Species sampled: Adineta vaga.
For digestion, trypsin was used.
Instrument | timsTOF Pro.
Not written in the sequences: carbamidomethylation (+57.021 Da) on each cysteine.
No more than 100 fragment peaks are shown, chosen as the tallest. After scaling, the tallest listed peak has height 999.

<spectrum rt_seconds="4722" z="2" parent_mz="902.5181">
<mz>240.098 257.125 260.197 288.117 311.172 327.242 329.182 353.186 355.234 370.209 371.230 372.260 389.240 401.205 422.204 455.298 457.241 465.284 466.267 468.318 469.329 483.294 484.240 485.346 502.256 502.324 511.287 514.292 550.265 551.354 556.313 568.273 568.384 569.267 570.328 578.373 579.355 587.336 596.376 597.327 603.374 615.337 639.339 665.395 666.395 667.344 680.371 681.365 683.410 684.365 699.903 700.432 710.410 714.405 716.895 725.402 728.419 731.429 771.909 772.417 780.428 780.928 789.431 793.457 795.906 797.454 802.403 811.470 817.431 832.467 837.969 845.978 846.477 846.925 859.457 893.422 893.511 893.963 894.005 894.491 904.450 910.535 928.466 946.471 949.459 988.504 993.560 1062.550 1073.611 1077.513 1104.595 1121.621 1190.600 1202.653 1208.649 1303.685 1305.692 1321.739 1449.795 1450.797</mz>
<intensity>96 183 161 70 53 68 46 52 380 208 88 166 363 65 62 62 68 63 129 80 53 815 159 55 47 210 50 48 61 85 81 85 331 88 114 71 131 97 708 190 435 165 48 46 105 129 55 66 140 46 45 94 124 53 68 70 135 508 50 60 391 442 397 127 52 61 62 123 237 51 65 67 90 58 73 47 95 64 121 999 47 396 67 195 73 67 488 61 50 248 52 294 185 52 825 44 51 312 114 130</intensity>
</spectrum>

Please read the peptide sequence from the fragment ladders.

Precursor m/z 902.5181, charge 2+, neutral mass 1803.022 Da.

Stepping through the y ions from the C-terminus, beginning from water plus a proton (19.018):
y2 260.197: +241.179 = a mass that would fit K + L/I
y3 389.240: +129.043 = E
y4 502.324: +113.084 = L/I
y5 603.374: +101.050 = T
y6 731.429: +128.055 = Q
y7 894.491: +163.062 = Y
y8 993.560: +99.069 = V
y9 1121.621: +128.061 = Q
y10 1208.649: +87.028 = S
y11 1321.739: +113.090 = L/I
y12 1449.795: +128.056 = Q
Beyond the last y ion, up to the whole peptide (MH+): 354.23 = a stretch of undetermined residues

The b ions, taken from the N-terminus, build up from a proton (1.007):
b 355.234: +354.227 = a stretch of undetermined residues
b 483.294: +128.060 = Q
b 596.376: +113.082 = L/I
b 683.410: +87.034 = S
b 811.470: +128.060 = Q
b 910.535: +99.065 = V
b 1073.611: +163.076 = Y

That gives [354.227 Da]QLSQVYQTLE[241.179 Da]; these steps do not settle the rest. L stands for leucine or isoleucine, which have the same mass.

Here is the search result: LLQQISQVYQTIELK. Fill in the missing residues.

354.227: LLQ, 354.227 by calculation
241.179: LK, 241.179 by calculation
Total: 1803.014 Da calculated, 1803.022 Da from the precursor.

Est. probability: 99%
Fragment annotation: 257.125 QQ internal; 260.197 y2; 311.172 QIS-H2O internal; 327.242 a3; 329.182 QIS internal; 355.234 b3; 370.209 LQQ internal; 371.230 y3-H2O; 389.240 y3; 455.298 a4; 457.241 QQIS internal; 465.284 b4-H2O; 466.267 b4-NH3; 483.294 b4; 502.324 y4; 568.384 a5; 578.373 b5-H2O; 579.355 b5-NH3; 596.376 b5; 603.374 y5; 665.395 b6-H2O; 683.410 b6; 714.405 y6-NH3; 716.895 y12-NH3^2+; 725.402 y12^2+; 731.429 y6; 780.428 y13-H2O^2+; 780.928 y13-H2O^2+ isotope; 789.431 y13^2+; 793.457 b7-H2O; 811.470 b7; 845.978 y14^2+; 846.477 y14^2+ isotope; 893.511 parent-H2O^2+; 894.005 parent-NH3^2+; 894.491 y7; 910.535 b8; 993.560 y8; 1073.611 b9; 1104.595 y9-NH3; 1121.621 y9; 1208.649 y10; 1321.739 y11; 1449.795 y12; 1450.797 y12 isotope